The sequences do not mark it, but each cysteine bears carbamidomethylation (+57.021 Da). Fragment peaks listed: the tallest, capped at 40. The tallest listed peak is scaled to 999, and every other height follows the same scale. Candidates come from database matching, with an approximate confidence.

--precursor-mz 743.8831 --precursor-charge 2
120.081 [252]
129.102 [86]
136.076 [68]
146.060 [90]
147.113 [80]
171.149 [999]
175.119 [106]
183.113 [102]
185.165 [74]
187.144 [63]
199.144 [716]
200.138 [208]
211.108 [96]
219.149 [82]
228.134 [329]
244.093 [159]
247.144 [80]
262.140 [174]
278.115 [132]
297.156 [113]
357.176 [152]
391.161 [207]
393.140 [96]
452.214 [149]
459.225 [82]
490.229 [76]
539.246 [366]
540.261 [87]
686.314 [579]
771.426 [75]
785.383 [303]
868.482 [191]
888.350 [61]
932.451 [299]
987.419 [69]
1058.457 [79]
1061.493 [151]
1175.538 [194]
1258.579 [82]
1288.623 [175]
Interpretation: VVLNEFVFSW[Trp->Kynurenin]DK
Match probability: 0.90
Could also be: nothing close
Molecular formula: C71H103N15O20
Cleavages seen: 10 of 11
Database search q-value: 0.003
Matched peaks:
m/z 120.081: imm(F)
m/z 129.102: y1-H2O+
m/z 147.113: y1+
m/z 171.149: a2+
m/z 199.144: b2+
m/z 200.138: LN-CO internal
m/z 219.149: FV-CO internal
m/z 228.134: LN internal
m/z 244.093: NE internal
m/z 247.144: FV internal
m/z 262.140: y2+
m/z 278.115: SW[Trp->Kynurenin] internal
m/z 357.176: LNE internal
m/z 391.161: NEF internal
m/z 393.140: SW[Trp->Kynurenin]D internal
m/z 452.214: y3+
m/z 490.229: NEFV internal
m/z 539.246: y4+
m/z 686.314: y5+
m/z 785.383: y6+
m/z 932.451: y7+
m/z 1061.493: y8+
m/z 1175.538: y9+
m/z 1288.623: y10+

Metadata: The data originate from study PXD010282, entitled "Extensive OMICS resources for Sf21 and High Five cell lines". Organisms in this study: Spodoptera frugiperda and Trichoplusia ni. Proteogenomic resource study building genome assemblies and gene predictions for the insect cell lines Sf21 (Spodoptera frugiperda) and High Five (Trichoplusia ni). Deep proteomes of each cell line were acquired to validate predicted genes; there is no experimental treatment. Sample conditions: strain: Sf21; material: cells; extract: tryptic peptides, high pH reversed-phase prefractionated; method: MaxQuant Andromeda peak list, HCD FTMS. Cleavage enzyme: trypsin. Fragment peaks have been charge-reduced to 1+ wherever their charge could be determined.